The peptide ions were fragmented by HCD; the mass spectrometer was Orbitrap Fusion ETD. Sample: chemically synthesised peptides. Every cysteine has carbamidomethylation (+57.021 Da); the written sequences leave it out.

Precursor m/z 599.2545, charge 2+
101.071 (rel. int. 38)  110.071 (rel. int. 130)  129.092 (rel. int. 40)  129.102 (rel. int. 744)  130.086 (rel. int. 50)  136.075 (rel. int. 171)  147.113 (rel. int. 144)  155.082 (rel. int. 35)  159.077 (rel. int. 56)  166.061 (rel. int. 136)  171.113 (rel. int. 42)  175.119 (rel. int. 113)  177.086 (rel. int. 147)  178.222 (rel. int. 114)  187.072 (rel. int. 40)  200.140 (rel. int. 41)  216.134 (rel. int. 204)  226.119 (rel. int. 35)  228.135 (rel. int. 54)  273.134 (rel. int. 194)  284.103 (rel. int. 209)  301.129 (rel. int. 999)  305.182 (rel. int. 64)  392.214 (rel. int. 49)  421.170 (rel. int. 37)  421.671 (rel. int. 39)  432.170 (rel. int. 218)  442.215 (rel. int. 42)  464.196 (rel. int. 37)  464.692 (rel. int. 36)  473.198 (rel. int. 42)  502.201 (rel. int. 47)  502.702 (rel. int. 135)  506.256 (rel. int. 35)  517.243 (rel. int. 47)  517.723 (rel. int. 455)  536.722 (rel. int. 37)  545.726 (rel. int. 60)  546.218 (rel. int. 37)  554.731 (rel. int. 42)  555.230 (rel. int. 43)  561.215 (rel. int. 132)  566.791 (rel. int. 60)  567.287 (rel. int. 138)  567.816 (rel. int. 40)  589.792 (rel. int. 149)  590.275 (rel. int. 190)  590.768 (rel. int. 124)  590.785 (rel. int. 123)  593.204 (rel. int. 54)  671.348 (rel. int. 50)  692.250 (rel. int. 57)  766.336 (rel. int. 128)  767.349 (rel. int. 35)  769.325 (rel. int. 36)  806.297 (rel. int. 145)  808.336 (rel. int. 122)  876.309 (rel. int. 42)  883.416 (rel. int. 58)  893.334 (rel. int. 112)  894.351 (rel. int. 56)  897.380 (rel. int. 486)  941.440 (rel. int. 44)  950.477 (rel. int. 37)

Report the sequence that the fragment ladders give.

Neutral mass 1196.494 Da (precursor m/z 599.2545, 2+).

The y series is read from the C-terminus and starts from water plus a proton (19.018):
y2 177.086: +158.068 = a gap that may be A + S, or G + T (this step gives no order)
y3 305.182: +128.096 = K
y4 392.214: +87.032 = S
y5 506.256: +114.042 = N
y7 766.336: +260.080 = a gap that may be E + M (this step gives no order)
y8 897.380: +131.044 = M
MH+ exceeds the last y ion by 300.12, corresponding to a gap that may be H + Y, or N + W (this step gives no order)

Reading the b ions from the N-terminus, with a proton (1.007) as the start:
b2 301.129: +300.122 = a gap that may be H + Y, or N + W (this step gives no order)
b3 432.170: +131.041 = M
b4 561.215: +129.045 = E
b5 692.250: +131.035 = M
b6 806.297: +114.047 = N
b7 893.334: +87.037 = S
Remaining mass between the last b ion and MH+ - H2O: 286.16 = a stretch of undetermined residues

Partial sequence: (300.122 Da)MEMNSK(158.068 Da).

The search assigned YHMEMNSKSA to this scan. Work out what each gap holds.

300.122: YH, 300.122 by calculation
158.068: SA, 158.069 by calculation
Calculated mass 1196.495 Da; observed 1196.494 Da.

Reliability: high, 99%
Peak assignments: y2 177.086 | y3 305.182 | y4 392.214 | y5 506.256 | y7 766.336 | y8 897.380 | y9^2+ 517.723 | b2 301.129 | b3 432.170 | b4 561.215 | b5 692.250 | b6 806.297 | b7 893.334 | b9^2+ 554.731 | y2-18 159.077 | b7-17 876.309 | b8-17^2+ 502.702 | b9-18^2+ 545.726 | b9-17^2+ 546.218 | a2 273.134 | internal-SK 216.134 | Imm-H 110.071 | Imm-Y 136.075 | b9^2+ iso1 555.230 | y7 iso1 767.349 | b7 iso1 894.351